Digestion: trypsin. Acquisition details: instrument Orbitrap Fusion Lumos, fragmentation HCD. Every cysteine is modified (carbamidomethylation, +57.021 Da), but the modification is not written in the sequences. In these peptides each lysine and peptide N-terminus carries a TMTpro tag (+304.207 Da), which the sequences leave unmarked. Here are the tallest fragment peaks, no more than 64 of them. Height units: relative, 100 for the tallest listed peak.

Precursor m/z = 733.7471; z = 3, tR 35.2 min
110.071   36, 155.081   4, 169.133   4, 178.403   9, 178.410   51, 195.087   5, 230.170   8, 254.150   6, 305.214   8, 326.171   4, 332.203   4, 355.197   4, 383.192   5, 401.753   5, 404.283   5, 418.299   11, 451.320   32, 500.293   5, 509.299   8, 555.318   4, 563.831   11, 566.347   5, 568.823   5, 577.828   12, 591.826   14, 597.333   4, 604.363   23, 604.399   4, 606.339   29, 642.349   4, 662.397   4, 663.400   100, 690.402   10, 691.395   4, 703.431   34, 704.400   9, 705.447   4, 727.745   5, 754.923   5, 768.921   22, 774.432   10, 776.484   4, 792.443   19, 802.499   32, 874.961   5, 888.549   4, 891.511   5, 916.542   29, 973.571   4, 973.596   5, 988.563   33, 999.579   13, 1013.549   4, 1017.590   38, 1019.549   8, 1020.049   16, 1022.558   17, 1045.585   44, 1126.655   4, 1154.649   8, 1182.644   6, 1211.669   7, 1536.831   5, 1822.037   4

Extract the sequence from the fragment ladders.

The precursor has m/z 733.7471 and charge 3+, which gives a neutral mass of 2198.219 Da.

The y series is read from the C-terminus and starts from water plus a proton (19.018):
y1 451.320: +432.302 = K(+304.21)
y2 566.347: +115.027 = D
y3 663.400: +97.053 = P
y4 792.443: +129.043 = E
y5 891.511: +99.068 = V
y6 988.563: +97.052 = P
y7 1045.585: +57.022 = G
y8 1182.644: +137.059 = H
Beyond the last y ion, up to the whole peptide (MH+): 1016.58 = an unassigned stretch

b series, N-terminal end first, starting from the mass of a proton (1.007):
b1 418.299: +417.292 = L/I with the terminal +304.21
b ion 604.363: +186.064 = perhaps W, or A + D, or E + G (order unknown)
b ion 703.431: +99.068 = V
b ion 802.499: +99.068 = V
b ion 916.542: +114.043 = N
b ion 1017.590: +101.048 = T
b ion 1154.649: +137.059 = H
b ion 1211.669: +57.020 = G
b ion 1536.831: +325.162 = an unassigned stretch
From the last b ion to the whole peptide (MH+, less water): 644.39 = an unassigned stretch

Together the steps give L[186.064]VVNTHGPVEPDK, with each open stretch written as its mass. Leu and Ile weigh the same, so both are written L.

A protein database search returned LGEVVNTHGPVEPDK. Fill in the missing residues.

186.064: GE, 186.064 by calculation
Its calculated mass is 2198.219 Da, and the precursor gives 2198.219.

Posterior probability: 99%
Peak annotations: y1 (451.320) | y2 (566.347) | y3 (663.400) | y3(2+) (332.203) | y4 (792.443) | y5 (891.511) | y6 (988.563) | y7 (1045.585) | y8 (1182.644) | y8(2+) (591.826) | y9(2+) (642.349) | b1 (418.299) | b3 (604.363) | b4 (703.431) | b5 (802.499) | b6 (916.542) | b7 (1017.590) | b8 (1154.649) | b8(2+) (577.828) | b9 (1211.669) | b9(2+) (606.339) | b11(2+) (704.400) | b12 (1536.831) | b12(2+) (768.921) | b14(2+) (874.961) | y4-18 (774.432) | b7-18 (999.579) | b8-18(2+) (568.823) | b9-18(2+) (597.333) | a6 (888.549) | a8 (1126.655) | precursor-18(3+) (727.745) | int. GP (155.081) | int. HG (195.087) | int. GPV (254.150) | int. PVE (326.171) | int. GPVE (383.192) | imm H (110.071) | cleaved tag (305.214)